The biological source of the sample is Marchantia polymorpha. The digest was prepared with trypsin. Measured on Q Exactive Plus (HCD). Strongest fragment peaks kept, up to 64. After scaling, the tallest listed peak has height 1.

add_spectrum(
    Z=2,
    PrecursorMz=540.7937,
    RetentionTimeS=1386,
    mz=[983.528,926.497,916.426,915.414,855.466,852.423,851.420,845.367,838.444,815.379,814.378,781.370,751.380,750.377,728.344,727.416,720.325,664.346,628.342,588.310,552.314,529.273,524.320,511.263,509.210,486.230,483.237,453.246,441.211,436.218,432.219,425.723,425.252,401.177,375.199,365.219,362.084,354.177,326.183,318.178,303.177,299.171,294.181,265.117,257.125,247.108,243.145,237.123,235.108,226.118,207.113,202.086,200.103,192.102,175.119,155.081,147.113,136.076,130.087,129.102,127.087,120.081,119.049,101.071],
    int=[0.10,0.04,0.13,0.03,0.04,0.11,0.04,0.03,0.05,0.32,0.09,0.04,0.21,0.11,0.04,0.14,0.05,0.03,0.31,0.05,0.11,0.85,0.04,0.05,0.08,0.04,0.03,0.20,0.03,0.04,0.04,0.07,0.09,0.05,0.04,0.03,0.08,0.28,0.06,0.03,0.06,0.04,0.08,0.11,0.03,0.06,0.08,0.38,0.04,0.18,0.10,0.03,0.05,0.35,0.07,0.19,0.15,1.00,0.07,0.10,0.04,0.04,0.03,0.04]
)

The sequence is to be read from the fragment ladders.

Precursor neutral mass is 1079.573 Da (m/z 540.7937, charge state 2+).

From the C-terminus, the y series, with water plus one proton (19.018) as its origin:
y1 147.113: +128.095 = K
y ion 318.178: +171.065 = possibly G + N (order not shown)
y ion 375.199: +57.021 = G
y ion 432.219: +57.020 = G
y ion 529.273: +97.054 = P
y ion 628.342: +99.069 = V
y ion 727.416: +99.074 = V
y ion 855.466: +128.050 = Q
y ion 926.497: +71.031 = A
y ion 983.528: +57.031 = G
Delta mass, final y ion to intact peptide (MH+): 97.05 = P

b ladder as read from the N-terminus, with a proton (1.007) as the base:
b2 155.081: +154.074 = possibly G + P (order not shown)
b3 226.118: +71.037 = A
b4 354.177: +128.059 = Q
b5 453.246: +99.069 = V
b6 552.314: +99.068 = V

Partial sequence: PGAQVVPGG<171.065>K.

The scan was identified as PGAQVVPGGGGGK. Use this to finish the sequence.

GGG weighs 171.064, for the gap of 171.065.
The whole peptide comes to 1079.572 Da, against 1079.573 measured.

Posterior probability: 99%
Marked peaks: 101.071 is imm(Q), 127.087 is a2, 129.102 is y1-H2O, 130.087 is y1-NH3, 147.113 is y1, 155.081 is b2, 226.118 is b3, 243.145 is y3-H2O, 257.125 is internal GAQ, 299.171 is internal AQV, 318.178 is y4, 326.183 is a4, 354.177 is b4, 375.199 is y5, 425.252 is a5, 432.219 is y6, 436.218 is b5-NH3, 453.246 is b5, 524.320 is a6, 529.273 is y7, 552.314 is b6, 628.342 is y8, 727.416 is y9, 838.444 is y10-NH3, 855.466 is y10, 926.497 is y11, 983.528 is y12